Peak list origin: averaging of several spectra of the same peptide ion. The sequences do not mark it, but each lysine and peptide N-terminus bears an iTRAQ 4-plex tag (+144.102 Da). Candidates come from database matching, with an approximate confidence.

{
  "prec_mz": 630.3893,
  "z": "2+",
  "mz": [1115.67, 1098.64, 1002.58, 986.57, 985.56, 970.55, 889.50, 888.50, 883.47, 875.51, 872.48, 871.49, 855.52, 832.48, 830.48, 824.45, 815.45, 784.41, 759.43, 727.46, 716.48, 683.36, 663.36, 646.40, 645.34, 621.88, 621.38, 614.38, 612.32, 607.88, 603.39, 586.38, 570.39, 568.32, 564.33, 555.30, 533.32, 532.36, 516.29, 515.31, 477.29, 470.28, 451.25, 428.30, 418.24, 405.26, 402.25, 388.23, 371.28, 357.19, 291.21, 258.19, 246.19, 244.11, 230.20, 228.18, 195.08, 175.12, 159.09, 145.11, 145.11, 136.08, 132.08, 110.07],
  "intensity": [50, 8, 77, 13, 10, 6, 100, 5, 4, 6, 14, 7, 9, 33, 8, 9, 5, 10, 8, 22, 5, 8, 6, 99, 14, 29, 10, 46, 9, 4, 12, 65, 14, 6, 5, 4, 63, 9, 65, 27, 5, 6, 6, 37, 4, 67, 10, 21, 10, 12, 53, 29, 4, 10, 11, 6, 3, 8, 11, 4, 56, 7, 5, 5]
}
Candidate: LLGWIQNK
Confidence in the match: 0.99
Modified residues: only the fixed ones
Monoisotopic mass: 1258.7641 Da
Explained intensity: 77%
Fragment ions:
145.11: cleaved tag
159.09: imm(W)
230.20: a1
244.11: int(GW)
258.19: b1
291.21: y1
357.19: int(LGW)
371.28: b2
388.23: y2-NH3
405.26: y2
428.30: b3
470.28: int(LGWI)
515.31: y3-H2O
516.29: y3-NH3
533.32: y3
586.38: a4
614.38: b4
621.38: prec-H2O++
621.88: prec-NH3++
646.40: y4
727.46: b5
815.45: y5-NH3
832.48: y5
855.52: b6
872.48: y6-NH3
889.50: y6
985.56: y7-NH3
1002.58: y7

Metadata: Origin (species): Plasmodium falciparum. The spectra were recorded with HCD fragmentation.